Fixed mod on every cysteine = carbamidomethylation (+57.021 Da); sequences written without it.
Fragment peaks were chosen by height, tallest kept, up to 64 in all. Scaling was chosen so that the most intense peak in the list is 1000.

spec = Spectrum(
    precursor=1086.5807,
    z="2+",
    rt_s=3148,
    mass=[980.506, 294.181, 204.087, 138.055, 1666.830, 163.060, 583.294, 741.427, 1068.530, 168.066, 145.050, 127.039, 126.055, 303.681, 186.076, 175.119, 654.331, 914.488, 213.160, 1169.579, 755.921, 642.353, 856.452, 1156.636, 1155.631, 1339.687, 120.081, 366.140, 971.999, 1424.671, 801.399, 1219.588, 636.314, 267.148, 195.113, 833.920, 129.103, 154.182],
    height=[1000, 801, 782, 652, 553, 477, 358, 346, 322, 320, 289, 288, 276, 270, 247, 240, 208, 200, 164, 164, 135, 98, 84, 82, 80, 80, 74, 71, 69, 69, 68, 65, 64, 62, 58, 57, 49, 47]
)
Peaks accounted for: 175.12 [y1], 642.35 [y6], 741.43 [y7], 856.45 [y8], 1068.53 [y10], 1169.58 [y11], 1339.69 [y13], 1666.83 [y16], 833.92 [y16^2], 980.51 [y19^2], 213.16 [b2], 972.00 [y19-NH3^2], 294.18 [int. PPV]
Best candidate: VLPPVPTEGLTPDDVPALADR
Match confidence: 90%
PTMs: none; Theoretical neutral mass: 2171.1474 Da; Error: -0.3 ppm; Bond coverage: 9 of 20; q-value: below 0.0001; Order not shown by the fragments: V1-L2, P3-V5, P6-E8, G9-L10, P12-D13, P16-D20

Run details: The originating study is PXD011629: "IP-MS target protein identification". Experimental condition: material: SDS-PAGE gel band of immunoprecipitate; treatment: immunoprecipitation with monoclonal antibody; extract: antibody pull-down, in-gel digest. Proteins were proteolysed with trypsin. Which fragmentation method? HCD.